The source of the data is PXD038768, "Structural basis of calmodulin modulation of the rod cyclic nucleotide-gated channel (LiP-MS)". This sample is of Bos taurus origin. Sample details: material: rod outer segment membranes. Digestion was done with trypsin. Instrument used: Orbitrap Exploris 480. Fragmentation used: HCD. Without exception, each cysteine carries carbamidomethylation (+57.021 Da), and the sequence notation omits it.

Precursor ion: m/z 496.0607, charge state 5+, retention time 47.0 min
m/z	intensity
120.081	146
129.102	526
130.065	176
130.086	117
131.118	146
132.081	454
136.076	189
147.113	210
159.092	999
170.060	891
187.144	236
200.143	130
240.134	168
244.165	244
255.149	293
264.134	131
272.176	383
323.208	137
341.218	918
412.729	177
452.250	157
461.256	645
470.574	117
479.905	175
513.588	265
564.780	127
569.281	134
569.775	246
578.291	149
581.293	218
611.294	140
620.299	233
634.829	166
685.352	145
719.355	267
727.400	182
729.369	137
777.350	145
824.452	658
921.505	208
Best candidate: WLQGAGPHRPAPGETPPEEKPPK - 0.90
Modifications: none
Molecular formula: C112H170N32O32
Explained intensity: 54%
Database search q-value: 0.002
Termini: one end was not made by the enzyme
Order taken from the database: W1-T15, E18-K20
Explained peaks: 159.09 [imm. W] | 341.22 [y3] | 824.45 [y7] | 461.26 [y8++] | 129.10 [y1-H2O] | 272.18 [a2] | 719.36 [b14-NH3++] | 244.17 [y2] | 581.29 [internal-PPEEK] | 147.11 [y1] | 921.51 [y8] | 727.40 [y6] | 412.73 [y7++] | 452.25 [y8-H2O++] | 323.21 [y3-H2O] | 130.09 [y1-NH3]